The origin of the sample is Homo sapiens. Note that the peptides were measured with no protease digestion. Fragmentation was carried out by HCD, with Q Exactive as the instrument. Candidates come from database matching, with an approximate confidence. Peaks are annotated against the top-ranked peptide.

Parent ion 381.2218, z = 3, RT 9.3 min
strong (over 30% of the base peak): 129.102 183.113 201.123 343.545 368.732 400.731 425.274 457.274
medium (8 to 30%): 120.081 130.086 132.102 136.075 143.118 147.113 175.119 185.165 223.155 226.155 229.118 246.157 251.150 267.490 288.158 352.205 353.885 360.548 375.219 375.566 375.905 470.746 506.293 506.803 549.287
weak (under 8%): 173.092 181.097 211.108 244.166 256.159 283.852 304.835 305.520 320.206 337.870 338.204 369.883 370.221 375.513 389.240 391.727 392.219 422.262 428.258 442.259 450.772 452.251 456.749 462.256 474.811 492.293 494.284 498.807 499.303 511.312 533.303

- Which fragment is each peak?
  y1 = 175.119 | y4 2+ = 288.158 | y5 2+ = 352.205 | y6 2+ = 400.731 | y6 3+ = 267.490 | y7 2+ = 457.274 | y8 2+ = 506.803 | b2 = 229.118 | y4-CH4SO = 511.312 | y4-CH4SO 2+ = 256.159 | y5-CH4SO 2+ = 320.206 | y6-CH4SO 2+ = 368.732 | y6-NH3 2+ = 392.219 | y7-CH4SO 2+ = 425.274 | y8-CH4SO 2+ = 474.811 | b2-H2O = 211.108 | a2 = 201.123 | p-H2O 3+ = 375.219

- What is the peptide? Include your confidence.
  EVLPKPRM[+15.9949]R (very strong)